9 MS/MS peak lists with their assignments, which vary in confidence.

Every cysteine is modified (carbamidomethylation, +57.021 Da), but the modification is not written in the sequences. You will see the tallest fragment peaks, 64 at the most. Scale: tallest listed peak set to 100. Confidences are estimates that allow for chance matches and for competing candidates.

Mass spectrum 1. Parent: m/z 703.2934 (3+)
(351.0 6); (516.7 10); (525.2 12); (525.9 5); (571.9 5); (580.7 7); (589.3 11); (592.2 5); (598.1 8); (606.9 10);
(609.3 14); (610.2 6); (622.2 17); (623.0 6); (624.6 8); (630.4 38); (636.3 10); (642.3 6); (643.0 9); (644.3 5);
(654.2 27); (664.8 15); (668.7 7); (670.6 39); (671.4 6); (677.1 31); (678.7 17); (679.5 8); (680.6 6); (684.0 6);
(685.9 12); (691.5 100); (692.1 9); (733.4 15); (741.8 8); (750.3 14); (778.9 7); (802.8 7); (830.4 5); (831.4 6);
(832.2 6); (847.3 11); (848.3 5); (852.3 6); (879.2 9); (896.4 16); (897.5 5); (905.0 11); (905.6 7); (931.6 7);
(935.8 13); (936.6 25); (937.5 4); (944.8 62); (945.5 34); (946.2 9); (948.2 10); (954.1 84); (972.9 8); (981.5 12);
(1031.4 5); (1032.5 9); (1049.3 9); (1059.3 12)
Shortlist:
- SNPFYSEAYTTNGS[+79.9663]GTGFK	about even
- SNPFYSEAYTTNGSGT[+79.9663]GFK	less likely
Ions assigned (first sequence): y10^2 = 525.2, b5-NH3 = 592.2, y11^2 = 606.9, b5 = 609.3, b5 iso1 = 610.2, y12^2 = 642.3, precursor-H3PO4^3 = 670.6, y7 = 733.4, y14^2 = 750.3, y8 = 847.3, y8 iso1 = 848.3, b8 = 896.4, b8 iso1 = 897.5, y17^2 = 954.1, b18^2 = 981.5, y10 = 1049.3, b9 = 1059.3

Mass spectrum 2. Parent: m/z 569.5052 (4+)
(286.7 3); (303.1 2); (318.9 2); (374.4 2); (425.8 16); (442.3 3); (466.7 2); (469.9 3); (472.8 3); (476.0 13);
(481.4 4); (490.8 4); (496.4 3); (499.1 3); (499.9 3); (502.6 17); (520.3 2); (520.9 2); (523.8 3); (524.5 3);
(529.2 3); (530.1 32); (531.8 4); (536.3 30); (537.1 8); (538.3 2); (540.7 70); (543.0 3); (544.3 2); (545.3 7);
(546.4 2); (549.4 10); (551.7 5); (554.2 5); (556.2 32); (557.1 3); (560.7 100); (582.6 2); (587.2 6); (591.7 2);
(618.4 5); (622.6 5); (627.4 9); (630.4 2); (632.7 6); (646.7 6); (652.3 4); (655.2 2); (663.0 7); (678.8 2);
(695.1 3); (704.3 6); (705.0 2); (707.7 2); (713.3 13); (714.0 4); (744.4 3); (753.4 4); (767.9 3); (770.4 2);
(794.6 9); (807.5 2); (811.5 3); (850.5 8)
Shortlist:
- HSHHHSSSTPSAATPTPT[+79.9663]AGAR	more likely than not
- HSHHHSSSTPSAATPT[+79.9663]PTAGAR	less likely
Ions assigned (first sequence): y3 = 303.1, y8^2 = 425.8, b14^3 or y9^2 = 476.0, b4 = 499.1, y18-H3PO4^3 = 560.7, b12^2 = 627.4, y6 = 652.3, b14^2 = 713.3, y7 = 753.4, y8 = 850.5

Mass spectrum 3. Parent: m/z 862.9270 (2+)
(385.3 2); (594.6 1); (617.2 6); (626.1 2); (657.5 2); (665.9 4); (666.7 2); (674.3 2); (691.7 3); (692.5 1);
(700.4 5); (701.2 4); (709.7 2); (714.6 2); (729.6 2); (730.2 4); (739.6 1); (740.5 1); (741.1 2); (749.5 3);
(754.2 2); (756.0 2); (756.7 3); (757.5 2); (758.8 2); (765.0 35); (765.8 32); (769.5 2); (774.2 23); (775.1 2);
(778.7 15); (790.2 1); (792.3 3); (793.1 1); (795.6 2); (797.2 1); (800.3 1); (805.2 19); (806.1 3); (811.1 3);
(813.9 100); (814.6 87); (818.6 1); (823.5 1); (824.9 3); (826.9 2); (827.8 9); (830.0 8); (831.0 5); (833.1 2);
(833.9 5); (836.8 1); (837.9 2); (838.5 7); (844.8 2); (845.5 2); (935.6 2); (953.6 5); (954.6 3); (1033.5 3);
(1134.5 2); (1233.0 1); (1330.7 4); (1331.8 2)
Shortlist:
- VKS[+79.9663]PVTPVS[+79.9663]ERPIR	about even
- VKS[+79.9663]PVT[+79.9663]PVSERPIR	about even
Ions assigned (first sequence): y11^2 = 665.9, b7-H3PO4 = 691.7, y12-H3PO4^2 = 700.4, y12^2 = 749.5, precursor-H3PO4^2 = 813.9, y7-H3PO4 = 838.5, y8-H3PO4 = 935.6, y8 = 1033.5, y9 = 1134.5, y11 = 1330.7, y11 iso1 = 1331.8

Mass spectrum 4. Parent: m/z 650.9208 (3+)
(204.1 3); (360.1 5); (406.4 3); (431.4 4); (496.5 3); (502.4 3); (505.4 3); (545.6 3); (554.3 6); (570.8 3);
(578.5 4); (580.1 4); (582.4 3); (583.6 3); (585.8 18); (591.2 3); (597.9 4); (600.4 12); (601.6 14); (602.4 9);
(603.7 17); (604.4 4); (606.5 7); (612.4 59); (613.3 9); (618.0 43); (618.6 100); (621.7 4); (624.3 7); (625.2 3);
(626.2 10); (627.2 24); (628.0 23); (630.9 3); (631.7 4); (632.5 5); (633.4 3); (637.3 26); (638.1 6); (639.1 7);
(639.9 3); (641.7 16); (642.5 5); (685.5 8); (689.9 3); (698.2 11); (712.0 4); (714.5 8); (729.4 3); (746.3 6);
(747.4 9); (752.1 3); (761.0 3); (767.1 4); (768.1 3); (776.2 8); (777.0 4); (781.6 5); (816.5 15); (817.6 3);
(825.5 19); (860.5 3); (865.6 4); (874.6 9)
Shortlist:
- S[+79.9663]GRTSEPNS[+79.9663]EDEAAGVGK	about even
- SGRTS[+79.9663]EPNS[+79.9663]EDEAAGVGK	less likely
- SGRT[+79.9663]SEPNS[+79.9663]EDEAAGVGK	less likely
Ions assigned (first sequence): y2 = 204.1, y4 = 360.1, b8-H3PO4^2 = 406.4, y5 = 431.4, y6 = 502.4, b10-H3PO4^2 = 554.3, b6-H3PO4 = 600.4, precursor-H3PO4^3 = 618.6, y12^2 = 627.2, b6 = 698.2, b13-H3PO4^2 = 712.0, y8 = 746.3, b14-H3PO4^2 = 747.4, b15-H3PO4^2 = 776.2, b16-H3PO4^2 = 825.5, b16^2 = 874.6

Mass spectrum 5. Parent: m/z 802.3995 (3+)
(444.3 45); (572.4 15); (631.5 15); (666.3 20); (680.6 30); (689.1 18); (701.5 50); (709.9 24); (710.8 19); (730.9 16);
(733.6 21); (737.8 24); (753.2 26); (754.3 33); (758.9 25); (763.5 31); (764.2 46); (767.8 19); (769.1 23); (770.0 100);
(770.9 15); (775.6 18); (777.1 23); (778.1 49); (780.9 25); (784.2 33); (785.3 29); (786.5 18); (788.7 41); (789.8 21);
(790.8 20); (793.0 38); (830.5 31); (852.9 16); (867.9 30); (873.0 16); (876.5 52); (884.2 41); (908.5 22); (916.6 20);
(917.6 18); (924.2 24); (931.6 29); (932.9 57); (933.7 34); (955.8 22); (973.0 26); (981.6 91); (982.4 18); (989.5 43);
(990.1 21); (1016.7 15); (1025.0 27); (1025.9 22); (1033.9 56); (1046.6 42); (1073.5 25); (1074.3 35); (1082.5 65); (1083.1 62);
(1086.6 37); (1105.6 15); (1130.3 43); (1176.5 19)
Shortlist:
- IQDAIIS[+79.9663]PVDKVDTEEQPLSK	almost certain
Ions assigned: y4 = 444.3, y5 = 572.4, b12^2 = 680.6, b13-H3PO4^2 = 689.1, y6 = 701.5, b13^2 = 737.8, precursor-H3PO4^3 = 770.0, b14^2 = 788.7, y14^2 = 793.0, y7 = 830.5, b15^2 = 852.9, y15^2 = 876.5, y16-H3PO4^2 = 884.2, b16-H2O^2 = 908.5, y8 = 931.6, y16^2 or b17-H3PO4^2 = 932.9, b17^2 = 981.6, y17^2 = 989.5, y18^2 = 1025.0, y9 = 1046.6, y19^2 = 1082.5, b19^2 = 1086.6, b20^2 = 1130.3

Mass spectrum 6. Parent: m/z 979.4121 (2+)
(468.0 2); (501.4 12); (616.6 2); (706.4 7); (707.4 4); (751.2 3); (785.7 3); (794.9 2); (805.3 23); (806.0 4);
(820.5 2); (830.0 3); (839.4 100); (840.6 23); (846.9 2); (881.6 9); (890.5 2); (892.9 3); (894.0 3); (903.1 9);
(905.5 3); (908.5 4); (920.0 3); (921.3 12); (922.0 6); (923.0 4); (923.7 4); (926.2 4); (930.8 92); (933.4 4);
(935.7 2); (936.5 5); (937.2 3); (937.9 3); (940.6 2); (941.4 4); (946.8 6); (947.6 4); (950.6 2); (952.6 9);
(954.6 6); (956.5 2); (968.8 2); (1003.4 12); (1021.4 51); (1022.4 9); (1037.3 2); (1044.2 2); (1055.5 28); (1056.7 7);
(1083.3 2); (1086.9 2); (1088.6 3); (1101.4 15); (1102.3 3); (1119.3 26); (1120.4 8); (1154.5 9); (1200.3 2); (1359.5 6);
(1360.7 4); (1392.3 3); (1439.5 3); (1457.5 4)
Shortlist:
- SDS[+79.9663]PVS[+79.9663]AVSEPQLPEQK	about even
- S[+79.9663]DSPVS[+79.9663]AVSEPQLPEQK	less likely
Ions assigned (first sequence): y4 = 501.4, y14^2 = 794.9, b8-H3PO4 = 805.3, y7 = 839.4, y7 iso1 = 840.6, b8 = 903.1, precursor-H3PO4^2 = 930.8, b10-H3PO4 = 1021.4, b10-H3PO4 iso1 = 1022.4, y9 = 1055.5, b10-H2O = 1101.4, b10-H2O iso1 = 1102.3, b10 = 1119.3, b10 iso1 = 1120.4, y10 = 1154.5, b13-H3PO4 = 1359.5, b13-H3PO4 iso1 = 1360.7, b13-H2O = 1439.5, b13 = 1457.5

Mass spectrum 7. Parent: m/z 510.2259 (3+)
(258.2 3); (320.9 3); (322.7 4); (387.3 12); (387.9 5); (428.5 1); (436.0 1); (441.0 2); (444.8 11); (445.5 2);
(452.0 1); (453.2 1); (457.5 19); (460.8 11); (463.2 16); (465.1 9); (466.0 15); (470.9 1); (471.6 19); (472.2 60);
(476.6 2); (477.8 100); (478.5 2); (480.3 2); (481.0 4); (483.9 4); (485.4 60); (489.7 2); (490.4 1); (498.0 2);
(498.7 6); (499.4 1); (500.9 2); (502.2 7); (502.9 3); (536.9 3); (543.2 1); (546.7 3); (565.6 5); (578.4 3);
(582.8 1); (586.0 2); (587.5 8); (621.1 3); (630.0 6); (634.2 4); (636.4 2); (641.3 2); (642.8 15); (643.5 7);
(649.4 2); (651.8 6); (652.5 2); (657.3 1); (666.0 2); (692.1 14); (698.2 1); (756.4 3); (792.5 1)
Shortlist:
- KETS[+79.9663]DDEELARR	highly likely
- KET[+79.9663]SDDEELARR	less likely
Ions assigned (first sequence): y6^2 = 387.3, y7^2 = 444.8, precursor-H3PO4^3 = 477.8, y8^2 = 502.2, y9-H3PO4^2 = 536.9, y10-H3PO4^2 = 587.5, b5 = 641.3, y11-H3PO4^2 = 651.8, y11-H2O^2 = 692.1

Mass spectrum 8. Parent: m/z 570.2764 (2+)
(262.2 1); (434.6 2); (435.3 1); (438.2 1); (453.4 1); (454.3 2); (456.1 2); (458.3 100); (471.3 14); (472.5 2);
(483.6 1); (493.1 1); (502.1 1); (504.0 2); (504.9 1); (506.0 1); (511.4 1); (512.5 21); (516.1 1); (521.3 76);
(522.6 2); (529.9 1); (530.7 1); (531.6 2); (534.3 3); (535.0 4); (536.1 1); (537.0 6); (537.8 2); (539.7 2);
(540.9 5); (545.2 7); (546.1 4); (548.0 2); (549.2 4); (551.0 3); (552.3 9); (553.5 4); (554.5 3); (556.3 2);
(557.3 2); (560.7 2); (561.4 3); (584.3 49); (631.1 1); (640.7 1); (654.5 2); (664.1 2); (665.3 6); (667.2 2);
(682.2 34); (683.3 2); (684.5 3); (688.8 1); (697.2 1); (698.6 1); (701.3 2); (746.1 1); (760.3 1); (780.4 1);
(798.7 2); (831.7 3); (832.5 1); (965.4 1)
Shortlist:
- S[+79.9663]SSNLIPVSR	about even
- SS[+79.9663]SNLIPVSR	less likely
- SSS[+79.9663]NLIPVSR	less likely
Ions assigned (first sequence): b4 = 456.1, y4 = 458.3, b5-H3PO4 = 471.3, b5-H3PO4 iso1 = 472.5, precursor-H3PO4^2 = 521.3, b5-NH3 = 552.3, precursor-H2O^2 = 561.4, b6-H3PO4 = 584.3, b6-NH3 = 665.3, b6 = 682.2, b6 iso1 = 683.3, y6 = 684.5

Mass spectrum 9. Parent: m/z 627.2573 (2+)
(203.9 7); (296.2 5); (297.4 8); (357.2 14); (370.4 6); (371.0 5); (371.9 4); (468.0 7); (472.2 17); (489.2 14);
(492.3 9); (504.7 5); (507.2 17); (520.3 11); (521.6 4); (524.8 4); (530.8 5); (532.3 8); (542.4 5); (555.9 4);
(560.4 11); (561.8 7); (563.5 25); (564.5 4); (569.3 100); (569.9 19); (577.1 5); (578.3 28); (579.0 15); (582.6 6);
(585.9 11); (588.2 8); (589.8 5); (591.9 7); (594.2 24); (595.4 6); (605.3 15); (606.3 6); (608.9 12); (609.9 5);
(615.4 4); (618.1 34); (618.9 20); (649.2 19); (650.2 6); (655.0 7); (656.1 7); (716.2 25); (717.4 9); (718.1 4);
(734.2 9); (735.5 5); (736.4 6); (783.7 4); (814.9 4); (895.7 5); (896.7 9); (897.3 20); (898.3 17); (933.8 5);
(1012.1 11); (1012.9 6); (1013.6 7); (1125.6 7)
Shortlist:
- AGLDYESS[+79.9663]FGK	highly likely
- AGLDYES[+79.9663]SFGK	less likely
Ions assigned (first sequence): b4 = 357.2, y5-H3PO4 = 507.2, b5 = 520.3, y9^2 = 563.5, precursor-H3PO4^2 = 578.3, y5-NH3 = 588.2, y10^2 = 591.9, y5 = 605.3, y5 iso1 = 606.3, precursor-H2O^2 = 618.1, b6 = 649.2, b6 iso1 = 650.2, y6-H2O = 716.2, y6 = 734.2, b7 = 736.4, y7 = 897.3, y9 = 1125.6

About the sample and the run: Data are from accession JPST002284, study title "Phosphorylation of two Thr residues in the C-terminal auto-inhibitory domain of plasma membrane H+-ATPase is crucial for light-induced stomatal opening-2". The sample was obtained from Arabidopsis thaliana. Guard cell protoplasts, TCA precipitation, urea lysis, reduction/alkylation, Lys-C/trypsin digestion, HAMMOC titania phosphopeptide enrichment, nanoLC C18 (80 min gradient), LTQ-Orbitrap DDA. Protein digestion was performed with trypsin. Acquisition instrument: LTQ Orbitrap. Fragments were measured at unit resolution, so match them within 0.5 m/z.